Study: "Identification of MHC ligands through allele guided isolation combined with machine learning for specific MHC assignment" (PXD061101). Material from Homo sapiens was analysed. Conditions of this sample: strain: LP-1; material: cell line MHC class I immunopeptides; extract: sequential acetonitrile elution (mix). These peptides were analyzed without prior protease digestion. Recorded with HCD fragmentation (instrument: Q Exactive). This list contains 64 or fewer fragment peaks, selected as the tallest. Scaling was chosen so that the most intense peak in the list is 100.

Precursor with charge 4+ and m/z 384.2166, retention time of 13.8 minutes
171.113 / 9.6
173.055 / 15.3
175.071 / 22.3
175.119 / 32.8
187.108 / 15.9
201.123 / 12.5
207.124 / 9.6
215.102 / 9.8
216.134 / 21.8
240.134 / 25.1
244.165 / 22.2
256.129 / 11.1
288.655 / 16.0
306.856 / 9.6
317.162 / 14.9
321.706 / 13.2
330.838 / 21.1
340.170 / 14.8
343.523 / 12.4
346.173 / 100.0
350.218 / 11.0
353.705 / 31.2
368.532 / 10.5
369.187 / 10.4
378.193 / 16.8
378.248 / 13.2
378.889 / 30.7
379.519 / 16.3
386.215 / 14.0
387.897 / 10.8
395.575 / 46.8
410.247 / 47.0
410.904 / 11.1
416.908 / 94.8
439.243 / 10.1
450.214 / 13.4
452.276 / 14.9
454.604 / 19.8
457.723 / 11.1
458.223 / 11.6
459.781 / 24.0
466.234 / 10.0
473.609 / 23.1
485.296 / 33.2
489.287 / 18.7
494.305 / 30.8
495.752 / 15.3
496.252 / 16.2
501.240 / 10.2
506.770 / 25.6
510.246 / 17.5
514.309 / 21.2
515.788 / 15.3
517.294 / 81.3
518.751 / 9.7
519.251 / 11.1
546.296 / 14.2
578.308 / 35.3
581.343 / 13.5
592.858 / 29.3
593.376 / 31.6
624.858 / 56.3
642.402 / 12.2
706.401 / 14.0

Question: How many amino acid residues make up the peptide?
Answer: A total of 13 residues.

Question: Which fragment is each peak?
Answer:
mz,ion
175.119,y1 +R
450.214,y3 +M(+15.99)Q
578.308,y4 +K
706.401,y5 +K
353.705,y5++
410.247,y6++ +L
459.781,y7++ +V
306.856,y7+++
517.294,y8++ +D
581.343,y9++ +K
387.897,y9+++
624.858,y10++ +S
416.908,y10+++
454.604,y11+++ +I
473.609,y12+++ +G
173.055,b2 +DG
386.215,y3-CH4SO
514.309,y4-CH4SO
642.402,y5-CH4SO
321.706,y5-CH4SO++
378.248,y6-CH4SO++
485.296,y8-CH4SO++
592.858,y10-CH4SO++

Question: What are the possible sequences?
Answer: DGISKDVLKKM(+15.99)QR
Conf.: high

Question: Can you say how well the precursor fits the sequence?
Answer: Taking 384.2159 as the calculated m/z, the error equals +1.8 ppm.

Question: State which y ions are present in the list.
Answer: y1, y3, y4, y5, y6, y7, y8, y9, y10, y11 and y12.

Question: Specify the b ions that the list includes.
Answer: b2.

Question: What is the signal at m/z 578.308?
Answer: That's y4 at m/z 578.308, in other words the last 4 residues (KMQR), charge 1+.